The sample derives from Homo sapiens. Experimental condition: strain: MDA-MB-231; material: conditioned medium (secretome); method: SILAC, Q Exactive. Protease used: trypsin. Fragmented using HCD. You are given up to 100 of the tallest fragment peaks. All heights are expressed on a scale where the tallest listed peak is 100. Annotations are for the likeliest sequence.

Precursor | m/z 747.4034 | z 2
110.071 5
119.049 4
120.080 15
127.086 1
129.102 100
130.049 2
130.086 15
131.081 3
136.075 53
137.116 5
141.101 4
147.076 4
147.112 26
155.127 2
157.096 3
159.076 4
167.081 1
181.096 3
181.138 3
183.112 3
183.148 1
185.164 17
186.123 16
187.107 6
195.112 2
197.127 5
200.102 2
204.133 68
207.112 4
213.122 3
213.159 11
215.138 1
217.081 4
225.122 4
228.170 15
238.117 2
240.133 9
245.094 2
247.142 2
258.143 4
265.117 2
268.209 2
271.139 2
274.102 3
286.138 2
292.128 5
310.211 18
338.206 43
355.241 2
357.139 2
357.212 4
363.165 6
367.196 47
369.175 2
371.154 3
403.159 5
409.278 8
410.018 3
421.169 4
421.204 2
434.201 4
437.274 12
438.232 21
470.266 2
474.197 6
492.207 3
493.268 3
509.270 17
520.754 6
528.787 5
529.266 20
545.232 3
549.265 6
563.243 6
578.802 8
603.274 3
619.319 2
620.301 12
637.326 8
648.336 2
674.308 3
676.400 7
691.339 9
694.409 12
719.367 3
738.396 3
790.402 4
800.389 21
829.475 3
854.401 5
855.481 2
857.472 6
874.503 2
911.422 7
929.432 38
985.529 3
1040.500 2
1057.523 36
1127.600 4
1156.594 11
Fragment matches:
m/z 147.11: y1 +K
m/z 204.13: y2 +G
m/z 367.20: y3 +Y
m/z 438.23: y4 +A
m/z 509.27: y5 +A
m/z 637.33: y6 +Q
m/z 800.39: y7 +Y
m/z 929.43: y8 +E
m/z 1057.52: y9 +K
m/z 529.27: y9^2+
m/z 1156.59: y10 +V
m/z 578.80: y10^2+
m/z 225.12: b2 +(-17.03)-QL
m/z 338.21: b3 +I
m/z 437.27: b4 +V
m/z 694.41: b6 +KE
m/z 857.47: b7 +Y
m/z 985.53: b8 +Q
m/z 493.27: b8^2+
m/z 528.79: b9^2+ +A
m/z 1127.60: b10 +A
m/z 129.10: y1-18
m/z 130.09: y1-17
m/z 186.12: y2-18
m/z 187.11: y2-17
m/z 421.20: y4-17
m/z 620.30: y6-17
m/z 911.42: y8-18
m/z 1040.50: y9-17
m/z 520.75: y9-17^2+
m/z 207.11: b2-18
m/z 676.40: b6-18
m/z 197.13: a2
m/z 310.21: a3
m/z 409.28: a4
m/z 829.48: a7
m/z 738.40: prec-18^2+
m/z 185.16: internal IV-28
m/z 200.10: internal QA
m/z 213.16: internal IV
m/z 228.17: internal VK
m/z 240.13: internal KE-18
m/z 258.14: internal KE
m/z 271.14: internal QAA
m/z 292.13: internal YQ
m/z 357.21: internal VKE
m/z 363.17: internal YQA
m/z 403.16: internal EYQ-18
m/z 421.17: internal EYQ
m/z 434.20: internal YQAA
m/z 492.21: internal EYQA
m/z 549.27: internal KEYQ
m/z 136.08: Y immonium
What it could be:
- (-17.03)-QLIVKEYQAAYGK 99%
Mods: cyclisation to pyroglutamate on the N-terminus; Calculated monoisotopic mass: 1492.7926 Da; Precursor mass error: -0.2 ppm; Bonds covered: 11 of 12; Protein: Annexin A3 (ANXA3, P12429); Species: Homo sapiens; Precursor neutral mass: 1492.792 Da